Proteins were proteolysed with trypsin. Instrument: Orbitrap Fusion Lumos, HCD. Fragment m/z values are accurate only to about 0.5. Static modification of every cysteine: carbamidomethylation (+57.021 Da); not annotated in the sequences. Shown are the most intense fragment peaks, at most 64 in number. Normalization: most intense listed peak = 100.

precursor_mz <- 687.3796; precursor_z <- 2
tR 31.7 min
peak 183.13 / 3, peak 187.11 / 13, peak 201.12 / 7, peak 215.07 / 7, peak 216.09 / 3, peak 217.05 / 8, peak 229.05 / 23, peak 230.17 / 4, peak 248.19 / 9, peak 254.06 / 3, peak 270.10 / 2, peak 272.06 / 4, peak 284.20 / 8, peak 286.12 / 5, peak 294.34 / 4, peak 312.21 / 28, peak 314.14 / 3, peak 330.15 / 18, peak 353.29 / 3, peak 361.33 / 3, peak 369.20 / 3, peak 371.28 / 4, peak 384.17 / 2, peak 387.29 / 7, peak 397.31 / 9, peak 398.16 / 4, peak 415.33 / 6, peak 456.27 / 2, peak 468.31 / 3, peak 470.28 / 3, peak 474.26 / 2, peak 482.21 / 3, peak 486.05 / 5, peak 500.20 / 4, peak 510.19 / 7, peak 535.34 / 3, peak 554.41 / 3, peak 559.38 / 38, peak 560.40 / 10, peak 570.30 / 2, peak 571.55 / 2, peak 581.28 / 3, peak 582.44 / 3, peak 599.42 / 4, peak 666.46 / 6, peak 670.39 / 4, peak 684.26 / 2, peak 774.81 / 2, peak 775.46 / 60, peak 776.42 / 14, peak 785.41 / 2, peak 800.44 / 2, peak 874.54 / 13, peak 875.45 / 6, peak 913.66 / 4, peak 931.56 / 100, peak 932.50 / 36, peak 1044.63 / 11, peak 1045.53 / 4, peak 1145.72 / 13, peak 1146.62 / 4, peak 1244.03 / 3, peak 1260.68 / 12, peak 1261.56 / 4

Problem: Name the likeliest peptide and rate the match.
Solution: IDTLGVSEPTITK
How sure: 99%

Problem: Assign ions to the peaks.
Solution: 248.19 y2, 361.33 y3, 559.38 y5, 775.46 y7, 874.54 y8, 931.56 y9, 1044.63 y10, 1145.72 y11, 1260.68 y12, 229.05 b2, 330.15 b3, 500.20 b5, 599.42 b6, 670.39 y6-18, 312.21 b3-18, 482.21 b5-18, 581.28 b6-18, 201.12 a2, 415.33 a4, 560.40 y5 M+1, 776.42 y7 M+1, 875.45 y8 M+1, 932.50 y9 M+1, 1045.53 y10 M+1, 1146.62 y11 M+1, 1261.56 y12 M+1

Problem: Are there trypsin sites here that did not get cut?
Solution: There are none.

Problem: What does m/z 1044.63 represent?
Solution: mz=1044.63; ion=y10; description=the last 10 residues (LGVSEPTITK), charge 1+

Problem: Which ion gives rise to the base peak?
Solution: The ion at m/z 931.56 is y9, corresponding to the last 9 residues (GVSEPTITK), charge 1+.

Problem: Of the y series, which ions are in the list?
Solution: y2, y3, y5, y7, y8, y9, y10, y11 and y12.